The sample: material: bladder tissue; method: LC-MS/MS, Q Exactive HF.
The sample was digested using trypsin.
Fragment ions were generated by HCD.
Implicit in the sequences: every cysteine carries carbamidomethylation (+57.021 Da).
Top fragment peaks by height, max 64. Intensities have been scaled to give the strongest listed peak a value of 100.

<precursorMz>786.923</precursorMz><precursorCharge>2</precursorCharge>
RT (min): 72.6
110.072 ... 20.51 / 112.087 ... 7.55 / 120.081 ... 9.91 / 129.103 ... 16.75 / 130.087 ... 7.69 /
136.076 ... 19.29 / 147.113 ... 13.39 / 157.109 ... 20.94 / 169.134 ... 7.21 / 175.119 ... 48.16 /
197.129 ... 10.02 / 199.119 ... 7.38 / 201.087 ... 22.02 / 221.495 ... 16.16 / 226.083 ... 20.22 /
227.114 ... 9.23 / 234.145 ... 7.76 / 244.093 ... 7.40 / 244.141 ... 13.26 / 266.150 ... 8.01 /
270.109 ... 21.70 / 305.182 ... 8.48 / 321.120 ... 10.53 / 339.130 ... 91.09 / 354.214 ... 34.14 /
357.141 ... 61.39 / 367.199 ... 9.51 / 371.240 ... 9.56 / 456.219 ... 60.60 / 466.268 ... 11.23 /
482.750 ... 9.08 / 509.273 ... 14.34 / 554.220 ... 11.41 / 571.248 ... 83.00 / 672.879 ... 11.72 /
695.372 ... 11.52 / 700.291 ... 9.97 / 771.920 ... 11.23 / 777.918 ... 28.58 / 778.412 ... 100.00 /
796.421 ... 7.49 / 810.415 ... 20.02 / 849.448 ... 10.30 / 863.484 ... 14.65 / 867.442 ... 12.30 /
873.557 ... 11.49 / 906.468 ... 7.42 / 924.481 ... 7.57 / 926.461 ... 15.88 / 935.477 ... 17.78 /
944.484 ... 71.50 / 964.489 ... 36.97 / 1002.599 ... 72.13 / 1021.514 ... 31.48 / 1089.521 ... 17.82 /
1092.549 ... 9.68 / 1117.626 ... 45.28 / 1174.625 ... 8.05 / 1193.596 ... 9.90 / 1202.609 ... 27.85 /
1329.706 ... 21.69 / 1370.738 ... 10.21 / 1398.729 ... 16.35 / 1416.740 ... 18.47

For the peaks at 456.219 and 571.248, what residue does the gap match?
Peak-to-peak difference 115.029; matches aspartate (D), residue mass 115.027.

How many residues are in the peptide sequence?
13 residues in total.

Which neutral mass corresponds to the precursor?
(m/z − 1.00728) × 2 = 1571.831 Da.

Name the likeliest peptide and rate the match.
RSPDDELLYLPVR
Confidence in the match: near certain, 99%

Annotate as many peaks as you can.
175.119 y1, 371.240 y3, 873.557 y7, 1002.599 y8, 1117.626 y9, 1329.706 y11, 1416.740 y12, 244.141 b2, 456.219 b4, 571.248 b5, 700.291 b6, 926.461 b8, 1089.521 b9, 1202.609 b10, 1398.729 b12, 157.109 y1-H2O, 354.214 y3-NH3, 227.114 b2-NH3, 554.220 b5-NH3, 1370.738 a12, 777.918 precursor-H2O(2+), 778.412 precursor-NH3(2+), 169.134 internal PV-CO, 197.129 internal PV, 112.087 immonium R-NH3, 136.076 immonium Y

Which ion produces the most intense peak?
m/z 778.412 is labelled precursor-NH3(2+), which refers to the whole peptide after loss of ammonia.

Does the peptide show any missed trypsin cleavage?
1, on the C-terminal side of R1.

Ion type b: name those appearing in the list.
b2, b4, b5, b6, b8, b9, b10 and b12.

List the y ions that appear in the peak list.
y1, y3, y7, y8, y9, y11 and y12.